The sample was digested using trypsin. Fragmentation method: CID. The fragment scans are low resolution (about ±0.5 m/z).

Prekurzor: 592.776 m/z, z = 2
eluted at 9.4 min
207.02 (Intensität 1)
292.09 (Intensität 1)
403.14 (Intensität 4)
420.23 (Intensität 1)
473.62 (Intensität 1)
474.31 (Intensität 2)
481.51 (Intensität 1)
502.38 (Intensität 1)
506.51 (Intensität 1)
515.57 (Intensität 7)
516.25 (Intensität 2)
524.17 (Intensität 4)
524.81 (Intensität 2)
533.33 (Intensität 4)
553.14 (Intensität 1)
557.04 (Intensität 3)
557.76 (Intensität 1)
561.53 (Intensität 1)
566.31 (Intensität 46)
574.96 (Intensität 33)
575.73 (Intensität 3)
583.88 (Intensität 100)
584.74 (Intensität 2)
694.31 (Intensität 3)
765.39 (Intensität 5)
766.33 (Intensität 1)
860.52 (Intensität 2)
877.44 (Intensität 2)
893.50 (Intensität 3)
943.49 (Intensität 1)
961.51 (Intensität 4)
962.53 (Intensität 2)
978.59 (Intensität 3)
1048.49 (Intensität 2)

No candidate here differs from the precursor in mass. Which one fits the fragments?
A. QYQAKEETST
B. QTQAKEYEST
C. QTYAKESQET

Option A: QYQAKEETST.

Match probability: 0.99
Fragment matches:
parent-H2O++: 583.88
y5: 566.31
y7: 765.39
b8-NH3: 961.51
b3-NH3: 403.14
b9++: 533.33
y6: 694.31
b8: 978.59
y8: 893.50
b7-NH3: 860.52
b7: 877.44
b9-NH3: 1048.49
b8-NH3 isotope: 962.53
y7 isotope: 766.33